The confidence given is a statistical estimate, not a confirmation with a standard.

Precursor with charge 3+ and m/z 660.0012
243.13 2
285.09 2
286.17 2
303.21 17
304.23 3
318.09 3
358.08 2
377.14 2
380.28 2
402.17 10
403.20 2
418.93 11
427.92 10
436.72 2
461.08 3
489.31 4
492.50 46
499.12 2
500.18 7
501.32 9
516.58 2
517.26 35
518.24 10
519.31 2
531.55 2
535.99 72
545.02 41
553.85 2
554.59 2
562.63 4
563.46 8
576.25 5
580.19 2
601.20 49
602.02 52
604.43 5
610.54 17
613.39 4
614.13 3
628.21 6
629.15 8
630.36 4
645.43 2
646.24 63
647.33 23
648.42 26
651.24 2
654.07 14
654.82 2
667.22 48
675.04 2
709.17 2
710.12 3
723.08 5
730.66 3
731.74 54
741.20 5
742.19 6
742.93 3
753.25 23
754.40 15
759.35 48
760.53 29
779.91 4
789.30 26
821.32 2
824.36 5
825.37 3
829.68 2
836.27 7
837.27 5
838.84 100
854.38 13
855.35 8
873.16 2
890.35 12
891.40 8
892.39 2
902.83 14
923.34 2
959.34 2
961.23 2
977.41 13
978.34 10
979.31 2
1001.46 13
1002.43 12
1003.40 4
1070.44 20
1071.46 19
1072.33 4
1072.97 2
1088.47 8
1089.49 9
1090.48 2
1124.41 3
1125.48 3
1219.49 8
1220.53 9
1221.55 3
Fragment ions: 303.21 = y2+ +QR, 402.17 = y3+ +V, 517.26 = y4+ +D, 646.24 = y5+ +E, 759.35 = y6+ +L, 890.35 = y7+ +M, 977.41 = y8+ +S, 489.31 = y8++, 1124.41 = y9+ +F, 562.63 = y9++, 613.39 = y10++ +T, 753.25 = b5+, 854.38 = b6+ +T, 427.92 = b6++, 1001.46 = b7+ +F, 501.32 = b7++, 1088.47 = b8+ +S, 545.02 = b8++, 1219.49 = b9+ +M, 610.54 = b9++, 667.22 = b10++ +L, 731.74 = b11++ +E, 789.30 = b12++ +D, 838.84 = b13++ +V, 902.83 = b14++ +Q, 286.17 = y2-NH3+, 500.18 = y4-NH3+, 628.21 = y5-H2O+, 492.50 = b7-H2O++, 1070.44 = b8-H2O+, 535.99 = b8-H2O++, 601.20 = b9-H2O++, 779.91 = b12-H2O++, 403.20 = y3+ iso1, 518.24 = y4+ iso1, 647.33 = y5+ iso1, 760.53 = y6+ iso1, 855.35 = b6+ iso1, 891.40 = y7+ iso1, 978.34 = y8+ iso1
Rank 1: [TMT6plex]-GFGYVTFSMLEDVQR
Certainty: confident, 99%
Mods: a TMT 6/10/11-plex tag on the N-terminus; Formula: C87[13C]4H137N20[15N]O26S; Bond coverage: 10 of 14; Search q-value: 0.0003; Species: Homo sapiens; Measured neutral mass: 1976.982 Da; Order not shown by the fragments: G1-V5

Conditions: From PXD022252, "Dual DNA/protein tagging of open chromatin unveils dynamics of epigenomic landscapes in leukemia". The sample was sourced from Homo sapiens. Conditions of this sample: material: nuclear lysate; extract: streptavidin enrichment of biotin-tagged chromatin proteins. Cleavage enzyme: trypsin. The instrument in this experiment was LTQ Orbitrap; ions were fragmented by CID. Fragment m/z values are accurate only to about 0.5.